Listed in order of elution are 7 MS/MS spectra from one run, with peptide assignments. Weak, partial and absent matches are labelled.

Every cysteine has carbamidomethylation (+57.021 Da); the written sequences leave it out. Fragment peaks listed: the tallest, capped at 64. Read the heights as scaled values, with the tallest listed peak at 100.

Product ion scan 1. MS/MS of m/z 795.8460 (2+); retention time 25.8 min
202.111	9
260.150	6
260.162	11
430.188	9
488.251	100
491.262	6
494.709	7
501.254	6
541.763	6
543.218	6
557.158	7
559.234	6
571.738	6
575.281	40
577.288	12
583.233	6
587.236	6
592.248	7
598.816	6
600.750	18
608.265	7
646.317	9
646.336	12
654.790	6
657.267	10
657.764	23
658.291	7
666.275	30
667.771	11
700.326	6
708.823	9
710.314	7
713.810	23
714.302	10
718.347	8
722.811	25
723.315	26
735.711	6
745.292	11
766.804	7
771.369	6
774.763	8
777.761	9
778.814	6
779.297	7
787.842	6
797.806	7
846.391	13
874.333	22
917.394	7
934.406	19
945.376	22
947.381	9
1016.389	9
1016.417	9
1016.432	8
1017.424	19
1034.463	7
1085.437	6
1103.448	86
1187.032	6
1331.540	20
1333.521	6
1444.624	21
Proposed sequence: GKEDEGEEAASPMLQ, probability 99%
Modified residues: none; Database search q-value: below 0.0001; Residues whose order the peaks leave open: G1-D4, G6-E7
Fragment annotation:
202.111	9 (n/a)
260.150	6 (n/a)
260.162	11 (y2)
430.188	9 (b4)
488.251	100 (y4)
491.262	6 (n/a)
494.709	7 (n/a)
501.254	6 (n/a)
541.763	6 (n/a)
543.218	6 (b11-H2O++)
557.158	7 (n/a)
559.234	6 (b5)
571.738	6 (n/a)
575.281	40 (y5)
577.288	12 (n/a)
583.233	6 (n/a)
587.236	6 (n/a)
592.248	7 (b12-NH3++)
598.816	6 (n/a)
600.750	18 (b12++)
608.265	7 (n/a)
646.317	9 (y6)
646.336	12 (n/a)
654.790	6 (n/a)
657.267	10 (b13-H2O++)
657.764	23 (b13-NH3++)
658.291	7 (n/a)
666.275	30 (b13++)
667.771	11 (n/a)
700.326	6 (y7-NH3)
708.823	9 (n/a)
710.314	7 (n/a)
713.810	23 (b14-H2O++)
714.302	10 (b14-NH3++)
718.347	8 (n/a)
722.811	25 (b14++)
723.315	26 (b14++ M+1)
735.711	6 (n/a)
745.292	11 (b7)
766.804	7 (n/a)
771.369	6 (n/a)
774.763	8 (n/a)
777.761	9 (n/a)
778.814	6 (n/a)
779.297	7 (n/a)
787.842	6 (n/a)
797.806	7 (n/a)
846.391	13 (y8)
874.333	22 (b8)
917.394	7 (n/a)
934.406	19 (n/a)
945.376	22 (b9)
947.381	9 (n/a)
1016.389	9 (n/a)
1016.417	9 (b10)
1016.432	8 (n/a)
1017.424	19 (n/a)
1034.463	7 (n/a)
1085.437	6 (b11-H2O)
1103.448	86 (b11)
1187.032	6 (n/a)
1331.540	20 (b13)
1333.521	6 (n/a)
1444.624	21 (b14)

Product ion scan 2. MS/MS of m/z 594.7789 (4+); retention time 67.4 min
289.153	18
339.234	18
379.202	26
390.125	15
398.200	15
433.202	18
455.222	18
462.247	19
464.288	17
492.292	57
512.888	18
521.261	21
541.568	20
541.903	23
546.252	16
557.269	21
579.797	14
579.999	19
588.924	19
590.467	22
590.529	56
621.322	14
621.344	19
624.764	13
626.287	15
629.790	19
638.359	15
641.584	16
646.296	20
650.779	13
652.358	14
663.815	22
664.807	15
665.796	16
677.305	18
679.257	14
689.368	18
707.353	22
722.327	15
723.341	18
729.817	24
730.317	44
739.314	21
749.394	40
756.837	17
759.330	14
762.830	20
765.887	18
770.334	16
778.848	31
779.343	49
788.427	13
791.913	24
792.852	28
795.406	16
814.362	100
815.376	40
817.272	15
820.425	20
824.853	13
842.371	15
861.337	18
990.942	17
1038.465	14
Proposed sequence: no peptide assigned

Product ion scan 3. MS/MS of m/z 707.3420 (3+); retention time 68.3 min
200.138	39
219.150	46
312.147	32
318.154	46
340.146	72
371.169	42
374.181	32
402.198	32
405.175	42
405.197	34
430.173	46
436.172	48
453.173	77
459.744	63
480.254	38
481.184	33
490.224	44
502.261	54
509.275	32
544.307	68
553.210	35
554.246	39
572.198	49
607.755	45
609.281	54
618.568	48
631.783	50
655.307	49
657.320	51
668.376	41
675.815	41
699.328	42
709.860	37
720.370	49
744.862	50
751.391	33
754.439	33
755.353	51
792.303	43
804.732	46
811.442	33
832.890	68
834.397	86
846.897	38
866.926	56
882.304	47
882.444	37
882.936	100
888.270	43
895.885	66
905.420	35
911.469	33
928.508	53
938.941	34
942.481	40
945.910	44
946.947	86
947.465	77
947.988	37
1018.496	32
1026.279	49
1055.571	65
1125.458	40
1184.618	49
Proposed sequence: NIEVMN[Deamidated]SFELLSHTVEEK, probability 85%
Modified residues: deamidation on N6; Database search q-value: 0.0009; Residues whose order the peaks leave open: N1-I2, M5-N6, S7-F8, L11-V15, E16-K18
Fragment annotation:
200.138	39 (a2)
219.150	46 (n/a)
312.147	32 (n/a)
318.154	46 (n/a)
340.146	72 (b3-NH3)
371.169	42 (n/a)
374.181	32 (n/a)
402.198	32 (n/a)
405.175	42 (n/a)
405.197	34 (y3)
430.173	46 (n/a)
436.172	48 (n/a)
453.173	77 (n/a)
459.744	63 (n/a)
480.254	38 (n/a)
481.184	33 (n/a)
490.224	44 (n/a)
502.261	54 (n/a)
509.275	32 (n/a)
544.307	68 (n/a)
553.210	35 (n/a)
554.246	39 (n/a)
572.198	49 (n/a)
607.755	45 (n/a)
609.281	54 (n/a)
618.568	48 (n/a)
631.783	50 (n/a)
655.307	49 (n/a)
657.320	51 (n/a)
668.376	41 (n/a)
675.815	41 (n/a)
699.328	42 (n/a)
709.860	37 (y12++)
720.370	49 (n/a)
744.862	50 (n/a)
751.391	33 (n/a)
754.439	33 (n/a)
755.353	51 (n/a)
792.303	43 (n/a)
804.732	46 (n/a)
811.442	33 (n/a)
832.890	68 (y14++)
834.397	86 (n/a)
846.897	38 (n/a)
866.926	56 (n/a)
882.304	47 (n/a)
882.444	37 (y15++)
882.936	100 (n/a)
888.270	43 (n/a)
895.885	66 (n/a)
905.420	35 (n/a)
911.469	33 (n/a)
928.508	53 (n/a)
938.941	34 (n/a)
942.481	40 (y8)
945.910	44 (n/a)
946.947	86 (y16++)
947.465	77 (n/a)
947.988	37 (n/a)
1018.496	32 (n/a)
1026.279	49 (n/a)
1055.571	65 (y9)
1125.458	40 (n/a)
1184.618	49 (y10)

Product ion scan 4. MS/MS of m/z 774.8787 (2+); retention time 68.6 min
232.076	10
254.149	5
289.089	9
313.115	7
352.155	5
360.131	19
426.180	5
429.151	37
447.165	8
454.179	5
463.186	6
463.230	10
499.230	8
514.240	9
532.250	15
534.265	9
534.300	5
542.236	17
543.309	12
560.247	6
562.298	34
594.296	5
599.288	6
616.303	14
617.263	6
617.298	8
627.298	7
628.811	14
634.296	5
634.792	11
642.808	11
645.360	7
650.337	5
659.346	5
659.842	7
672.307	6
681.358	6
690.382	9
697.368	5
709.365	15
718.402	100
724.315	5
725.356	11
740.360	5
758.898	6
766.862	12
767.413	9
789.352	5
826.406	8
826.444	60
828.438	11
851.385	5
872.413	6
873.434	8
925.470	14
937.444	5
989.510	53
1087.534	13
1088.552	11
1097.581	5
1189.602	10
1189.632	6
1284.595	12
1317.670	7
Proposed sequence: ACQSIYPLHDVFV, probability 99%
Modified residues: only the fixed ones; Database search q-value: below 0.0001; Residues whose order the peaks leave open: A1-C2, P7-L8, H9-V11, F12-V13
Fragment annotation:
232.076	10 (b2)
254.149	5 (n/a)
289.089	9 (n/a)
313.115	7 (n/a)
352.155	5 (n/a)
360.131	19 (b3)
426.180	5 (n/a)
429.151	37 (b4-H2O)
447.165	8 (b4)
454.179	5 (n/a)
463.186	6 (n/a)
463.230	10 (int. PLHD)
499.230	8 (int. HDVF)
514.240	9 (n/a)
532.250	15 (a5)
534.265	9 (n/a)
534.300	5 (n/a)
542.236	17 (b5-H2O)
543.309	12 (n/a)
560.247	6 (b5)
562.298	34 (int. PLHDV)
594.296	5 (n/a)
599.288	6 (n/a)
616.303	14 (y5)
617.263	6 (n/a)
617.298	8 (n/a)
627.298	7 (n/a)
628.811	14 (n/a)
634.296	5 (b11-NH3++)
634.792	11 (n/a)
642.808	11 (b11++)
645.360	7 (n/a)
650.337	5 (y11-H2O++)
659.346	5 (y11++)
659.842	7 (y11++ M+1)
672.307	6 (n/a)
681.358	6 (n/a)
690.382	9 (n/a)
697.368	5 (n/a)
709.365	15 (int. PLHDVF)
718.402	100 (n/a)
724.315	5 (n/a)
725.356	11 (n/a)
740.360	5 (n/a)
758.898	6 (n/a)
766.862	12 (n/a)
767.413	9 (n/a)
789.352	5 (n/a)
826.406	8 (n/a)
826.444	60 (y7)
828.438	11 (n/a)
851.385	5 (n/a)
872.413	6 (n/a)
873.434	8 (n/a)
925.470	14 (n/a)
937.444	5 (n/a)
989.510	53 (y8)
1087.534	13 (n/a)
1088.552	11 (n/a)
1097.581	5 (n/a)
1189.602	10 (n/a)
1189.632	6 (y10)
1284.595	12 (b11)
1317.670	7 (y11)

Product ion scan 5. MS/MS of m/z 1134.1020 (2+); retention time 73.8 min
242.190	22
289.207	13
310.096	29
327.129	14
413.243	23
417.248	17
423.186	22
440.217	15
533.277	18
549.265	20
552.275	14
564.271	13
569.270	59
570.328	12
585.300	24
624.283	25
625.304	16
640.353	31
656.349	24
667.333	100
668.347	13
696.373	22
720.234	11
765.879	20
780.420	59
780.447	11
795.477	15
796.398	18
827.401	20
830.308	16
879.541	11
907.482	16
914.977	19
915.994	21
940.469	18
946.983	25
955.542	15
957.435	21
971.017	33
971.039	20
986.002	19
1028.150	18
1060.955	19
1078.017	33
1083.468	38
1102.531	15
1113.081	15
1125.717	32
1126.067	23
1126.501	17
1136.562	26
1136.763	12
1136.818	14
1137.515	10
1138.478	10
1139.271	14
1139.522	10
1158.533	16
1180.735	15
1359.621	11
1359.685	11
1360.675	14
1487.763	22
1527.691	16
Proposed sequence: [Delta:H(2)C(2)]-NADLQVLKPEPELVYEDLR, probability 30%
Fragment annotation:
242.190	22 (n/a)
289.207	13 (n/a)
310.096	29 (b3-NH3)
327.129	14 (b3)
413.243	23 (n/a)
417.248	17 (n/a)
423.186	22 (b4-NH3)
440.217	15 (b4)
533.277	18 (n/a)
549.265	20 (n/a)
552.275	14 (n/a)
564.271	13 (n/a)
569.270	59 (n/a)
570.328	12 (n/a)
585.300	24 (n/a)
624.283	25 (n/a)
625.304	16 (n/a)
640.353	31 (n/a)
656.349	24 (n/a)
667.333	100 (b6)
668.347	13 (n/a)
696.373	22 (n/a)
720.234	11 (n/a)
765.879	20 (n/a)
780.420	59 (b7)
780.447	11 (n/a)
795.477	15 (n/a)
796.398	18 (n/a)
827.401	20 (n/a)
830.308	16 (n/a)
879.541	11 (n/a)
907.482	16 (y7)
914.977	19 (n/a)
915.994	21 (n/a)
940.469	18 (n/a)
946.983	25 (n/a)
955.542	15 (n/a)
957.435	21 (n/a)
971.017	33 (n/a)
971.039	20 (y16++)
986.002	19 (n/a)
1028.150	18 (n/a)
1060.955	19 (n/a)
1078.017	33 (n/a)
1083.468	38 (n/a)
1102.531	15 (n/a)
1113.081	15 (n/a)
1125.717	32 (n/a)
1126.067	23 (n/a)
1126.501	17 (n/a)
1136.562	26 (n/a)
1136.763	12 (n/a)
1136.818	14 (n/a)
1137.515	10 (n/a)
1138.478	10 (n/a)
1139.271	14 (n/a)
1139.522	10 (n/a)
1158.533	16 (n/a)
1180.735	15 (n/a)
1359.621	11 (n/a)
1359.685	11 (y11)
1360.675	14 (n/a)
1487.763	22 (y12)
1527.691	16 (n/a)

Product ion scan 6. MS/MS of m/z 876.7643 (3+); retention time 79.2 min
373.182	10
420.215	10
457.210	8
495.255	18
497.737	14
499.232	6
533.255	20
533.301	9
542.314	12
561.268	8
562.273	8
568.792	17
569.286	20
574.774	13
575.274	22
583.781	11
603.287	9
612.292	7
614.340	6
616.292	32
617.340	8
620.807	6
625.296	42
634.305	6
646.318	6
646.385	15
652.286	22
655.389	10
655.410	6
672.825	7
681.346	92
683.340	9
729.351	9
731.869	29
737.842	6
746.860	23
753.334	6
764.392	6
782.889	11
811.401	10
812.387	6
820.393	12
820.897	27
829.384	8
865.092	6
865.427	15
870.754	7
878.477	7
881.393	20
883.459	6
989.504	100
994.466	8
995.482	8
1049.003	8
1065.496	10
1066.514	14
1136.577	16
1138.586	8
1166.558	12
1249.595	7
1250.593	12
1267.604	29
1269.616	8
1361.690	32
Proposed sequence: GHN[Deamidated]GWVTQIATTPQFPDMILSASR, probability 98%
Modified residues: deamidation on N3; Residues whose order the peaks leave open: G1-V6, P13-Q14, P16-M18, S21-R24
Fragment annotation:
373.182	10 (n/a)
420.215	10 (y4)
457.210	8 (int. PDMI)
495.255	18 (y9++)
497.737	14 (b9++)
499.232	6 (n/a)
533.255	20 (b10++)
533.301	9 (y5)
542.314	12 (n/a)
561.268	8 (n/a)
562.273	8 (n/a)
568.792	17 (y10++)
569.286	20 (n/a)
574.774	13 (b11-H2O++)
575.274	22 (b11-NH3++)
583.781	11 (b11++)
603.287	9 (n/a)
612.292	7 (n/a)
614.340	6 (n/a)
616.292	32 (n/a)
617.340	8 (n/a)
620.807	6 (n/a)
625.296	42 (b12-H2O++)
634.305	6 (b12++)
646.318	6 (n/a)
646.385	15 (y6)
652.286	22 (b6)
655.389	10 (n/a)
655.410	6 (n/a)
672.825	7 (y12-NH3++)
681.346	92 (y12++)
683.340	9 (n/a)
729.351	9 (n/a)
731.869	29 (y13++)
737.842	6 (n/a)
746.860	23 (b14++)
753.334	6 (b7)
764.392	6 (n/a)
782.889	11 (n/a)
811.401	10 (b15-H2O++)
812.387	6 (n/a)
820.393	12 (b15++)
820.897	27 (n/a)
829.384	8 (n/a)
865.092	6 (n/a)
865.427	15 (n/a)
870.754	7 (precursor-H2O+++)
878.477	7 (n/a)
881.393	20 (b8)
883.459	6 (n/a)
989.504	100 (y9)
994.466	8 (b9)
995.482	8 (n/a)
1049.003	8 (n/a)
1065.496	10 (b10)
1066.514	14 (n/a)
1136.577	16 (y10)
1138.586	8 (n/a)
1166.558	12 (b11)
1249.595	7 (b12-H2O)
1250.593	12 (b12-NH3)
1267.604	29 (b12)
1269.616	8 (n/a)
1361.690	32 (y12)

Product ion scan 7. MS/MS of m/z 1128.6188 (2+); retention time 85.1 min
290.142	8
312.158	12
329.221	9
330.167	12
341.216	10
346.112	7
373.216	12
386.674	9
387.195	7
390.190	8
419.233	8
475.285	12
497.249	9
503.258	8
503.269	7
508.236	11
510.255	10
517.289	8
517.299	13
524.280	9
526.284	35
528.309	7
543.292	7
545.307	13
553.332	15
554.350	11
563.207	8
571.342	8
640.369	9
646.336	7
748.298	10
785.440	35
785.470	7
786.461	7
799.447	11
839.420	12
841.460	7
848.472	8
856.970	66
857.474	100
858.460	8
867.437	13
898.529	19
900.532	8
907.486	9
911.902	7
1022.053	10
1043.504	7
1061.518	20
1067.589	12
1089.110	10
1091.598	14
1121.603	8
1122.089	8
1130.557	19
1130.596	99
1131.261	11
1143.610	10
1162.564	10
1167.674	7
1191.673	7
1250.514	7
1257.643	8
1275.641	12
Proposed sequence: TIVETPPMVVVGIVGYVETPR, probability 40%
Fragment annotation:
290.142	8 (n/a)
312.158	12 (n/a)
329.221	9 (n/a)
330.167	12 (n/a)
341.216	10 (n/a)
346.112	7 (n/a)
373.216	12 (y3)
386.674	9 (n/a)
387.195	7 (n/a)
390.190	8 (n/a)
419.233	8 (n/a)
475.285	12 (n/a)
497.249	9 (n/a)
503.258	8 (n/a)
503.269	7 (n/a)
508.236	11 (n/a)
510.255	10 (n/a)
517.289	8 (n/a)
517.299	13 (n/a)
524.280	9 (n/a)
526.284	35 (b5-H2O)
528.309	7 (n/a)
543.292	7 (n/a)
545.307	13 (n/a)
553.332	15 (n/a)
554.350	11 (n/a)
563.207	8 (n/a)
571.342	8 (n/a)
640.369	9 (n/a)
646.336	7 (n/a)
748.298	10 (n/a)
785.440	35 (n/a)
785.470	7 (n/a)
786.461	7 (n/a)
799.447	11 (y15-H2O++)
839.420	12 (n/a)
841.460	7 (n/a)
848.472	8 (y16-NH3++)
856.970	66 (y16++)
857.474	100 (y16++ M+1)
858.460	8 (n/a)
867.437	13 (n/a)
898.529	19 (n/a)
900.532	8 (n/a)
907.486	9 (y17++)
911.902	7 (n/a)
1022.053	10 (n/a)
1043.504	7 (n/a)
1061.518	20 (n/a)
1067.589	12 (b10)
1089.110	10 (n/a)
1091.598	14 (n/a)
1121.603	8 (n/a)
1122.089	8 (n/a)
1130.557	19 (n/a)
1130.596	99 (n/a)
1131.261	11 (n/a)
1143.610	10 (n/a)
1162.564	10 (n/a)
1167.674	7 (n/a)
1191.673	7 (n/a)
1250.514	7 (n/a)
1257.643	8 (n/a)
1275.641	12 (n/a)

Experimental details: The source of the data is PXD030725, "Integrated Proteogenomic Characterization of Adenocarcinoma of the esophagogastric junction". The sample was sourced from Homo sapiens. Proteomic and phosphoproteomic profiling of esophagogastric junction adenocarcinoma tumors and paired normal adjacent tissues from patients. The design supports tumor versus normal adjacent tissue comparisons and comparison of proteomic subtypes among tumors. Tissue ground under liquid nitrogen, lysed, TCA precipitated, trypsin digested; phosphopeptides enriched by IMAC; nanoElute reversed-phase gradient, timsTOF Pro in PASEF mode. The sample: material: esophagogastric junction tissue. The sample was digested using trypsin.